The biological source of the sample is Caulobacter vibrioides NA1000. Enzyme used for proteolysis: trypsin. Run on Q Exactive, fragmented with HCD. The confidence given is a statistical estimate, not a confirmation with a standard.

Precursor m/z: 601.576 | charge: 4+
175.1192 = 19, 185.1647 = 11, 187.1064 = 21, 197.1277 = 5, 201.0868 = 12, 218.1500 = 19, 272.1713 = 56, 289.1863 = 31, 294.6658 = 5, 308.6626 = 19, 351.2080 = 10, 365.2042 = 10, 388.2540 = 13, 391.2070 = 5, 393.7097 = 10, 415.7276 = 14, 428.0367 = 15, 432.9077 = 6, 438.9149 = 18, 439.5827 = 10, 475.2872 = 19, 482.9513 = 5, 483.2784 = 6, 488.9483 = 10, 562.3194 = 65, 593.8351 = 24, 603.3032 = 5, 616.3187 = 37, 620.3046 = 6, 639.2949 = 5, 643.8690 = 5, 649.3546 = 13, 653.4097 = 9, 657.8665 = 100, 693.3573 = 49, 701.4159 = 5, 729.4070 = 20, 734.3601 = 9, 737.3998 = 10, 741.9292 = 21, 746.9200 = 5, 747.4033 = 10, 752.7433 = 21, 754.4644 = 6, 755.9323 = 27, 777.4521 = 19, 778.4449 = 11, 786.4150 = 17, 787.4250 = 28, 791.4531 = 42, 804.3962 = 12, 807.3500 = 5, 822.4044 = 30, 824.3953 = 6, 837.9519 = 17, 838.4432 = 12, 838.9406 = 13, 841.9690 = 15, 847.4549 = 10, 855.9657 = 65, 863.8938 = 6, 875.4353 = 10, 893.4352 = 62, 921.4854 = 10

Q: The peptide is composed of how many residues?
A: It has 22 residues.

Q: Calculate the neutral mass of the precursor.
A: It is 2402.275 Da, since (m/z − 1.00728) × 4 gives that value.

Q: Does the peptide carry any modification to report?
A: The answer is no.

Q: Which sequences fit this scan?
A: FSRPQLTTVRQPVAEMSSVAAK (prob. 99%)

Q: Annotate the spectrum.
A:
b(3)-H2O 2+: 187.11
PV internal: 197.13
AE internal: 201.09
y(2): 218.15
y(3): 289.19
b(5) 2+: 308.66
b(6) 2+: 365.20
y(4): 388.25
b(3): 391.21
b(7) 2+: 415.73
b(11) 3+: 438.91
y(5): 475.29
y(6): 562.32
b(10) 2+: 593.84
b(5): 616.32
b(11)-NH3 2+: 649.35
b(11) 2+: 657.87
y(7): 693.36
b(6): 729.41
b(13)-H2O 2+: 746.92
b(13)-NH3 2+: 747.40
y(21) 3+: 752.74
b(13) 2+: 755.93
y(15) 2+: 787.43
b(14) 2+: 791.45
y(8)-H2O: 804.40
y(8): 822.40
y(16) 2+: 837.95
b(15)-NH3 2+: 847.45
b(15) 2+: 855.97
y(9)-H2O: 875.44
y(9): 893.44
b(16) 2+: 921.49

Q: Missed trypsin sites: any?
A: Missed after R10; count 1.

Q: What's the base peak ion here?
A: The peak at m/z 657.8665 belongs to b(11) 2+, i.e. the first 11 residues (FSRPQLTTVRQ), charge 2+.

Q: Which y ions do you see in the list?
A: y2, y3, y4, y5, y6, y7, y8, y9, y15, y16 and y21.